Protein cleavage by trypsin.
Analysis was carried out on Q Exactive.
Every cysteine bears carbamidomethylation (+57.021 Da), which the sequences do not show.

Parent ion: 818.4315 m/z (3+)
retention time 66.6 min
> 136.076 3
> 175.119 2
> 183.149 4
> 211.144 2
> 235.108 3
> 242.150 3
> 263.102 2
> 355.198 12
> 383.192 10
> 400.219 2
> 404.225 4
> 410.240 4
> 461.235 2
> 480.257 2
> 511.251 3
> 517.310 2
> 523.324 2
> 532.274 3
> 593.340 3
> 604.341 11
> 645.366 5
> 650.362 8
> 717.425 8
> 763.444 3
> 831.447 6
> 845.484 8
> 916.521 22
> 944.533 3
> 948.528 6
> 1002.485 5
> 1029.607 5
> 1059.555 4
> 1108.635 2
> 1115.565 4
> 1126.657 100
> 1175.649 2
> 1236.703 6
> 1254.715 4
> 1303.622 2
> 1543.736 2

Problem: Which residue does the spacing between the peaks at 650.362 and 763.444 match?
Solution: Spacing 113.082 -> leucine or isoleucine (L/I), residue mass 113.084.

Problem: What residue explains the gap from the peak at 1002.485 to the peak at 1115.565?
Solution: The step is 113.080; leucine or isoleucine (L/I) has residue mass 113.084 and matches it.

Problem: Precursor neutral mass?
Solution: The value is 2452.273 Da, the product of (m/z − 1.00728) and 3.

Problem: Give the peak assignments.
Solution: y4 = 461.24, y5 +A = 532.27, y6 +L = 645.37, y9 +ENN = 1002.49, y10 +I = 1115.57, b5 = 480.26, b6 +L = 593.34, b7 +G = 650.36, b8 +L = 763.44, b10 +GQ = 948.53, b12 +IN = 1175.65, immonium Y = 136.08

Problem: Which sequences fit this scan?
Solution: HTGALLGLGQINYIENNLANAEK
P(correct): 99%
Probable second peptide in the scan: DFADEDIWGIQTAR (2+, m/z 818.89): y1 = 175.12, b2 = 263.10, y7 = 831.45, y8 = 944.53, y9 = 1059.56, y11 = 1303.62